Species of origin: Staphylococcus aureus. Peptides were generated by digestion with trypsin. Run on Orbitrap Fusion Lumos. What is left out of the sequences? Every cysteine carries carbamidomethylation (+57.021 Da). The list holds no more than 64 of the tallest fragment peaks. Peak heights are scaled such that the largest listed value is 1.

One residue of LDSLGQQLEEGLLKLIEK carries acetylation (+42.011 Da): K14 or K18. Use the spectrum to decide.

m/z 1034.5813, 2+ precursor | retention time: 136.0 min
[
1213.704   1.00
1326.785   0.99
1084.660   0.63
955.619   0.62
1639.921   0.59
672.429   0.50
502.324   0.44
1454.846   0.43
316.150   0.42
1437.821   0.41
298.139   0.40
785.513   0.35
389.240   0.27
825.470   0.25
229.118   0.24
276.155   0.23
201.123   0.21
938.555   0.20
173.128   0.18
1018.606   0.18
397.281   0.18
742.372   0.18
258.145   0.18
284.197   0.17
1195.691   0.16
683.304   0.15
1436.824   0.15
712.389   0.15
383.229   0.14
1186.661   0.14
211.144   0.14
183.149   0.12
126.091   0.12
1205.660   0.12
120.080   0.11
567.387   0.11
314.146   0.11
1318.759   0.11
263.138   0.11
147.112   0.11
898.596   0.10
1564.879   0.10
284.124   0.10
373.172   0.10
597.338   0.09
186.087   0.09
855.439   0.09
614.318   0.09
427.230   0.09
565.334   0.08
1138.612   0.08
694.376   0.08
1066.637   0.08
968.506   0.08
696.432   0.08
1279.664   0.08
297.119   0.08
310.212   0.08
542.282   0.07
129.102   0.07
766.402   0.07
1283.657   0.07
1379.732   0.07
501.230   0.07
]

The modification is placed on K14, which gives LDSLGQQLEEGLLK(+42.01)LIEK. ion(s): y_2 at 276.155, y_3 at 389.240 and y_4 at 502.324 | fits: K14 | does not fit: K18.

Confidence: probable, 90%
Peak annotations: y_10 = 1213.704, y_11 = 1326.785, y_9 = 1084.660, y_8 = 955.619, y_14 = 1639.921, y_5 = 672.429, y_4 = 502.324, y_12 = 1454.846, b_3 = 316.150, y_12-NH3 = 1437.821, b_3-H2O = 298.139, y_6 = 785.513, y_3 = 389.240, b_2 = 229.118, y_2 = 276.155, a_2 = 201.123, LLK(+42.01) internal = 397.281, b_7 = 742.372, y_2-H2O = 258.145, LK(+42.01) internal = 284.197, y_10-H2O = 1195.691, y_12-H2O = 1436.824, imm. K(ac)-NH3 = 126.091, GQQ internal = 314.146, y_1 = 147.112, y_7 = 898.596, DSLG internal = 373.172, GQ internal = 186.087, b_6 = 614.318, LGQQ internal = 427.230, y_1-H2O = 129.102, b_12 = 1283.657